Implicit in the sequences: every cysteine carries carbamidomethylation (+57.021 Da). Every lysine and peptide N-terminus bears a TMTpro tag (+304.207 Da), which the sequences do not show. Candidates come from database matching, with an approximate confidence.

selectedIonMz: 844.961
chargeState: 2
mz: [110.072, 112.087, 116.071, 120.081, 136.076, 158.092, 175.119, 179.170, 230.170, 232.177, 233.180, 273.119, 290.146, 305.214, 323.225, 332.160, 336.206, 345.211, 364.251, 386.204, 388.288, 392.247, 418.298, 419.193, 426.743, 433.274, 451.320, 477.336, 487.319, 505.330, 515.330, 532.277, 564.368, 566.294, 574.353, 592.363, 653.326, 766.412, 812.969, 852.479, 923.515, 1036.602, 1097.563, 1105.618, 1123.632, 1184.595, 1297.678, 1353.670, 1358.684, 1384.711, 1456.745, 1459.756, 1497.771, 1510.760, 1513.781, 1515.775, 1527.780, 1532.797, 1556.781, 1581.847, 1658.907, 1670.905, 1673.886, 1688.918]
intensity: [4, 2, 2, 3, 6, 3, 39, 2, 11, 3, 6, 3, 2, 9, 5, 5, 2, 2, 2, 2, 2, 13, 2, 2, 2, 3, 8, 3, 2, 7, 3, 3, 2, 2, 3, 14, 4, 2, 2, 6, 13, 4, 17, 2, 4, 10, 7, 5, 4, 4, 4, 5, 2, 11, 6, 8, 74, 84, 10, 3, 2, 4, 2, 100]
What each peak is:
prec: 1688.918
y1: 175.119
y9: 1097.563
b3: 592.363
b6: 923.515
b1: 392.247
y10: 1184.595
tag ion: 305.214
b2: 505.330
y11: 1297.678
b5: 852.479
immonium Y: 136.076
internal-PYA: 332.160
y5: 653.326
b7: 1036.602
b8: 1123.632
y1-NH3: 158.092
a2: 477.336
b3-H2O: 574.353
internal-PYAIS: 532.277
y2-NH3: 273.119
a1: 364.251
y3-NH3: 386.204
y6: 766.412
y4: 566.294
immonium R-NH3: 112.087
y2: 290.146
b8-H2O: 1105.618
a3: 564.368
b2-H2O: 487.319
internal-SPYA: 419.193
Best candidate: SLSPYAISYLDR
Reliability: 0.99
Modified residues: only the fixed ones | Monoisotopic mass: 1687.9106 Da | Share of listed intensity explained: 50% | From protein: Transmembrane protein 214 (TMEM214, A0A9F2NVZ3) | Position in protein: 284-295 | Taxon: Python bivittatus

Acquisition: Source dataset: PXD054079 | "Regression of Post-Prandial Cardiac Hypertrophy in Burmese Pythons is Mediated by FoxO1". The sample comes from Python bivittatus. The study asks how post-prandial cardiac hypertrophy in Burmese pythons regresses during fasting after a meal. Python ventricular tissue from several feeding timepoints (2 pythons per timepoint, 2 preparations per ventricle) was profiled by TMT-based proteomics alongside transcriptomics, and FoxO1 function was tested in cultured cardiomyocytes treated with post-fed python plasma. Recorded for this sample: material: heart ventricle tissue; mixed: pooled feeding timepoints (TMT multiplex). Proteolysis: trypsin. MS/MS acquired on Q Exactive HF-X. Fragment peaks have been charge-reduced to 1+ wherever their charge could be determined.